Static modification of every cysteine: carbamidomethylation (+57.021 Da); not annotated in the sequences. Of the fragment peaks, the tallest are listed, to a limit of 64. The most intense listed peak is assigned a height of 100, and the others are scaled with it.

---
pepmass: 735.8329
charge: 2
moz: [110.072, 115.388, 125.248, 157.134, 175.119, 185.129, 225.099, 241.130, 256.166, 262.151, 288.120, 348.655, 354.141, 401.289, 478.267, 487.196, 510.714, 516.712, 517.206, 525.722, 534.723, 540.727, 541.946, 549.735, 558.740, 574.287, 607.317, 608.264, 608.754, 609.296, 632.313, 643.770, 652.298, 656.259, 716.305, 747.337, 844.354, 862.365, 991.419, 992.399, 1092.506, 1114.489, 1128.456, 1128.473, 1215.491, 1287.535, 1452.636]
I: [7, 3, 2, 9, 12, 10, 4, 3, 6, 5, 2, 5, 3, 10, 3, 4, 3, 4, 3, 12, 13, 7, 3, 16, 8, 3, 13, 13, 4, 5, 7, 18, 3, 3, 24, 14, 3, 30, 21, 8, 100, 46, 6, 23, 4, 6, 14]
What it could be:
- AIASHEN[+0.9840]DNQQSR 0.50
- ALASHEN[+0.9840]DNQQSR 0.50
Annotation (best match): 110.072 (immonium H), 157.134 (a2), 175.119 (y1), 185.129 (b2), 256.166 (b3), 262.151 (y2), 354.141 (internal SHE), 487.196 (y8-H2O 2+), 608.264 (y10 2+), 609.296 (b6), 632.313 (y5), 643.770 (y11 2+), 747.337 (y6), 844.354 (y7-H2O), 862.365 (y7), 991.419 (y8), 1128.473 (y9), 1215.491 (y10)

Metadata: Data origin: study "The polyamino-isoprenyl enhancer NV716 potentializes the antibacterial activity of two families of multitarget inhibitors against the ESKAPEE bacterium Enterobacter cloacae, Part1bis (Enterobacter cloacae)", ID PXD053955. Sampled organism(s): Enterobacter cloacae. Proteolytic enzyme: trypsin. Measured on Q Exactive Plus. Peaks come from MaxQuant's processed lists, in which most multiply charged fragments are given as 1+.